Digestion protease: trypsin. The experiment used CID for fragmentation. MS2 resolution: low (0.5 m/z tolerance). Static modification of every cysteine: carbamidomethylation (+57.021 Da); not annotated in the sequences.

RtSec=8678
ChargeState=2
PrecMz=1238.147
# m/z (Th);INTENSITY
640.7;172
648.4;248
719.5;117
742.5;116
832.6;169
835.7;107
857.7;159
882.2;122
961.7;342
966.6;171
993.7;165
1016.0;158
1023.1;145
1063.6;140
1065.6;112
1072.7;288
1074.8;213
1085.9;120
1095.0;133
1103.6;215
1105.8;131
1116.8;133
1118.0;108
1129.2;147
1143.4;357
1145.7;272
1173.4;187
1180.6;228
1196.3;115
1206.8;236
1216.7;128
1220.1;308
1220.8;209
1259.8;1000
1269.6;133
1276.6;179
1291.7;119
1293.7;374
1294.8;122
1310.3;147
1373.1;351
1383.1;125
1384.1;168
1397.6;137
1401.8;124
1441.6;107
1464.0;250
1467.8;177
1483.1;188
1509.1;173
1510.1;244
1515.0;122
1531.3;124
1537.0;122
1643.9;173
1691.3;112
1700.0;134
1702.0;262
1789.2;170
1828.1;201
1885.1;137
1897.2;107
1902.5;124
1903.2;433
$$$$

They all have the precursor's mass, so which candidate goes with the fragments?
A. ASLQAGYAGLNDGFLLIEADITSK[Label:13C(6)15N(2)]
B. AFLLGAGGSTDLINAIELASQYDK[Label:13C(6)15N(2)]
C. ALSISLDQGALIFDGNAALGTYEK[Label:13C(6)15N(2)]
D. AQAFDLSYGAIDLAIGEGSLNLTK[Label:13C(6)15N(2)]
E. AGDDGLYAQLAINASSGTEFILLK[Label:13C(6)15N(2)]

Answer: B, AFLLGAGGSTDLINAIELASQYDK[Label:13C(6)15N(2)]. Number of matched b and y ions: 1 for A, 20 for B, 2 for C, 0 for D and 3 for E.

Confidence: confident
Peak annotations: 648.4 -> y5; 719.5 -> y6; 832.6 -> y7; 857.7 -> b10-H2O; 961.7 -> y8; 1072.7 -> y21²⁺; 1074.8 -> y9; 1103.6 -> b12; 1129.2 -> y22²⁺; 1145.7 -> y10; 1216.7 -> b13; 1259.8 -> y11; 1373.1 -> y12; 1401.8 -> b15; 1515.0 -> b16; 1643.9 -> b17; 1702.0 -> y15; 1789.2 -> y16; 1828.1 -> b19; 1885.1 -> y18-H2O; 1897.2 -> b20-H2O; 1903.2 -> y18